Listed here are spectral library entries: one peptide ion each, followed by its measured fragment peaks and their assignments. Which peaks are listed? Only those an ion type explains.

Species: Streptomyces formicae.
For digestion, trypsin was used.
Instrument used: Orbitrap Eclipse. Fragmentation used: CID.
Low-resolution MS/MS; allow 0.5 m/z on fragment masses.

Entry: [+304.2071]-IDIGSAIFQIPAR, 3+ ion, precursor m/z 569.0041
326.16 <2> [y_3-NH3]
343.19 <41> [y_3]
366.18 <10> [y_6(2+)]
422.25 <44> [b_6-H2O(2+)]
422.80 <16> [y_7(2+)]
431.26 <25> [b_6(2+)]
456.29 <29> [y_4]
457.31 <6> [y_4+i]
478.88 <8> [b_7-H2O(2+)]
487.75 <100> [b_7(2+)]
501.74 <3> [y_9(2+)]
533.27 <6> [b_2]
584.35 <32> [y_5]
585.31 <6> [y_5+i]
625.36 <13> [b_9(2+)]
646.40 <3> [b_3]
681.89 <52> [b_10(2+)]
703.43 <3> [b_4]
731.38 <69> [y_6]
732.44 <21> [y_6+i]
772.44 <6> [b_5-H2O]
790.43 <4> [b_5]
844.48 <12> [y_7]
845.40 <5> [y_7+i]
861.55 <33> [b_6]
862.55 <8> [b_6+i]
974.61 <17> [b_7]
975.60 <6> [b_7+i]
Confidence: very strong

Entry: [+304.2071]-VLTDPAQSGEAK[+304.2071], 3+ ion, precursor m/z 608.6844
404.34 <5> [b_1]
451.35 <100> [y_1]
452.32 <23> [y_1+i]
462.25 <11> [y_6(2+)]
515.33 <10> [b_7(2+)]
522.36 <75> [y_2]
523.34 <26> [y_2+i]
559.28 <29> [b_8(2+)]
587.35 <7> [b_9(2+)]
600.32 <7> [b_3-H2O]
642.88 <6> [b_10-H2O(2+)]
651.70 <54> [b_10(2+)]
687.40 <39> [b_11(2+)]
708.41 <21> [y_4]
709.49 <8> [y_4+i]
733.43 <26> [b_4]
734.47 <13> [b_4+i]
795.50 <11> [y_5]
796.44 <6> [y_5+i]
901.46 <7> [b_6]
1029.58 <12> [b_7]
Confidence: very strong

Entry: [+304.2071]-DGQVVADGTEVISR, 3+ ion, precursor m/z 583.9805
175.04 <10> [y_1]
262.13 <49> [y_2]
375.21 <22> [y_3]
474.41 <44> [y_4 or y_9(2+)]
495.18 <13> [b_7(2+)]
514.80 <10> [b_8-H2O(2+) or y_10-H2O(2+)]
523.79 <39> [y_10(2+) or b_8(2+)]
574.42 <23> [b_9(2+)]
603.30 <18> [y_5]
605.32 <32> [b_3]
638.80 <11> [b_10(2+)]
688.82 <63> [b_11(2+)]
704.32 <80> [y_6 or b_4]
745.37 <100> [b_12(2+)]
761.40 <23> [y_7]
788.42 <13> [b_13(2+)]
803.39 <12> [b_5]
876.50 <31> [y_8]
877.45 <23> [y_8+i]
947.47 <17> [y_9]
Confidence: very strong

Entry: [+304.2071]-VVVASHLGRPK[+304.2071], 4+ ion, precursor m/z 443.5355
338.00 <77> [y_6(3+)]
366.98 <55> [y_7(3+)]
381.19 <75> [b_5(2+) or y_4(2+)]
390.73 <80> [y_8(3+)]
404.27 <27> [b_1]
437.77 <90> [y_5(2+)]
449.50 <13> [b_6(2+)]
503.38 <83> [b_2]
504.31 <16> [b_2+i]
506.30 <88> [y_6(2+) or b_7(2+)]
549.83 <96> [y_7(2+)]
585.35 <100> [y_8(2+)]
602.42 <65> [b_3]
603.41 <14> [b_3+i]
634.93 <23> [y_9(2+)]
673.51 <28> [b_4]
760.48 <23> [b_5]
Confidence: very strong

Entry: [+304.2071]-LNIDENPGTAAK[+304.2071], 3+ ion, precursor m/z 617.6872
415.74 <38> [y_6-H2O(2+)]
424.75 <26> [y_6(2+)]
451.32 <54> [y_1]
452.30 <5> [y_1+i]
502.27 <4> [b_6(2+)]
522.38 <64> [y_2]
523.36 <7> [y_2+i]
550.83 <3> [b_7(2+)]
593.46 <17> [y_3]
594.43 <2> [y_3+i]
645.50 <3> [b_3]
656.35 <100> [b_10-H2O(2+)]
665.36 <12> [b_10(2+)]
691.84 <9> [b_11-H2O(2+)]
694.54 <3> [y_4]
700.84 <46> [b_11(2+)]
830.46 <4> [y_6-H2O]
889.48 <8> [b_5]
890.48 <2> [b_5+i]
1003.52 <42> [b_6]
1004.54 <14> [b_6+i]
Confidence: very strong